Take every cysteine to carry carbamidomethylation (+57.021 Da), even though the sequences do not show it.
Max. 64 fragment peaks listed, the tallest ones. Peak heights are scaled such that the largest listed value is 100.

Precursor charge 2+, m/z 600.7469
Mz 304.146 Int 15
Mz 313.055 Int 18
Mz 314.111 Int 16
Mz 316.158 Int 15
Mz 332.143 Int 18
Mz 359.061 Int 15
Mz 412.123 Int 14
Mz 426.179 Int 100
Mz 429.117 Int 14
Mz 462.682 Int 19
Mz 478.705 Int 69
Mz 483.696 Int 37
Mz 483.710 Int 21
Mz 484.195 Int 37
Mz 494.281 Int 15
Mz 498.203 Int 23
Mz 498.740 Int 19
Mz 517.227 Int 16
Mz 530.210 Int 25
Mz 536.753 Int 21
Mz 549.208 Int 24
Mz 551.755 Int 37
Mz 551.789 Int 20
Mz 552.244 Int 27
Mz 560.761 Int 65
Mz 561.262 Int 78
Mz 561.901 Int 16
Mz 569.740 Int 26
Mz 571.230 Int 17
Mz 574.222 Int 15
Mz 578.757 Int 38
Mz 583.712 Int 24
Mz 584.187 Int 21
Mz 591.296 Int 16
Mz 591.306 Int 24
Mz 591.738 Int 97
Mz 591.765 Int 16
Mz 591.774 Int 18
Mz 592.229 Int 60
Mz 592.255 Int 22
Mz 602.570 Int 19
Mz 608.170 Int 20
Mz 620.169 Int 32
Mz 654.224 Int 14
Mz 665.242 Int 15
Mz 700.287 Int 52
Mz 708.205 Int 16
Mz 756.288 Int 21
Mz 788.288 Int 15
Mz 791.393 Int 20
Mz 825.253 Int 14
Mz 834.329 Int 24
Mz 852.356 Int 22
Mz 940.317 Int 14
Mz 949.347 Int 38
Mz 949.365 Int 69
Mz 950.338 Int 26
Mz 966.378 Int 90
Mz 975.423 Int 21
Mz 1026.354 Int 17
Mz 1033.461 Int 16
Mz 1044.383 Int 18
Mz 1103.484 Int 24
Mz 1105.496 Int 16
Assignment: SFDY(+79.97)NYRR
Match probability: 95%
Other candidates: none close
Molecular formula: C50H70N15O18P
Calculated mass: 1199.4761 Da
Bonds covered: 3 of 7
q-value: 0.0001
Protein match: Serine/arginine-rich splicing factor 10 (SRSF10, O75494)
Organism: Homo sapiens
Measured neutral mass: 1199.479 Da
Explained peaks:
ion	m/z
y3	494.281
y5^2	426.179
y6	966.378
y6^2	483.696
y4-NH3	591.296
y5-NH3	834.329
p-H3PO4^2	551.755
p-H2O^2	591.738
p-NH3^2	592.229
internal FDY(+79.97)N	620.169
y6^2 M+1	484.195

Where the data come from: Species of origin: Homo sapiens. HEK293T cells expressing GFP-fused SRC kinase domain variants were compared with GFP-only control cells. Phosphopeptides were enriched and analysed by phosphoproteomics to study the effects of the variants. Sample details: strain: HEK293T; material: cell lysate; extract: TiO2 phosphopeptide enrichment. The digesting enzyme was trypsin.